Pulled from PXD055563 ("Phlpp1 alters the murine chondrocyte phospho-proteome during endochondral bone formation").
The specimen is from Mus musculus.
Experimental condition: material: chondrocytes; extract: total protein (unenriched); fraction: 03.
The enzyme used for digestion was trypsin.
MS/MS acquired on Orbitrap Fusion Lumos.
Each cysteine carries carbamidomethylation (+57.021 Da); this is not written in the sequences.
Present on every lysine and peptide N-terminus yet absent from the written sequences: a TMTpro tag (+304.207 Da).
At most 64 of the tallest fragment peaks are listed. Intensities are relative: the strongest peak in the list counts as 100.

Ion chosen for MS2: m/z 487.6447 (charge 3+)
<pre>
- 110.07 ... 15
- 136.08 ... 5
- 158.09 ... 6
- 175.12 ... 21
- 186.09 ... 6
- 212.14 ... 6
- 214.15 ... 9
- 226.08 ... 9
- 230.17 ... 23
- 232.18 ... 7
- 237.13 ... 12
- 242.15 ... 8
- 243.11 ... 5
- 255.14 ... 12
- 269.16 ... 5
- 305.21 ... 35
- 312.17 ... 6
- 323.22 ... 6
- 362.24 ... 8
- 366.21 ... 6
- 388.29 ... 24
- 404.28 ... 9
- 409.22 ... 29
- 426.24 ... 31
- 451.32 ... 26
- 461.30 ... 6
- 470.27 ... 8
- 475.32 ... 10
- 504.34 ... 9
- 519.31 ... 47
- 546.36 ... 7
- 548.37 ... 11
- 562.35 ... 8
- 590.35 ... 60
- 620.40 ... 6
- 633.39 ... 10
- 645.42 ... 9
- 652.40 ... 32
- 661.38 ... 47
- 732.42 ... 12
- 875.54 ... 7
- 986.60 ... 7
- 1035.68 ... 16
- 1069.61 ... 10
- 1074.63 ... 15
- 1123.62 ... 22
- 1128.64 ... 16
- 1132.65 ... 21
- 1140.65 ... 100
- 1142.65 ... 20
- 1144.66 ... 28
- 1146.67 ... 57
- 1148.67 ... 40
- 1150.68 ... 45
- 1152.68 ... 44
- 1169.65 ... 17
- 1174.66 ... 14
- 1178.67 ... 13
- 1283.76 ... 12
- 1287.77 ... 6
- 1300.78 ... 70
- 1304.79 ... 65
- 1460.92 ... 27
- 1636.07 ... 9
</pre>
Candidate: GIAGKPGPR
Certainty: very likely, 90%
Mods: only the fixed ones
Error: +0.2 ppm
Bond coverage: 5 of 8
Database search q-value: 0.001
Source protein: Collagen alpha-1(XI) chain (Col11a1, Q61245)
Protein's organism: Mus musculus
Peak identities:
y1-NH3+	158.09
y1+	175.12
y2-NH3+	255.14
tag ion	305.21
y3-NH3+	312.17
b1+	362.24
y4-NH3+	409.22
y4+	426.24
b2+	475.32
b3+	546.36
y7+	986.60
b5+	1035.68
prec+	1460.92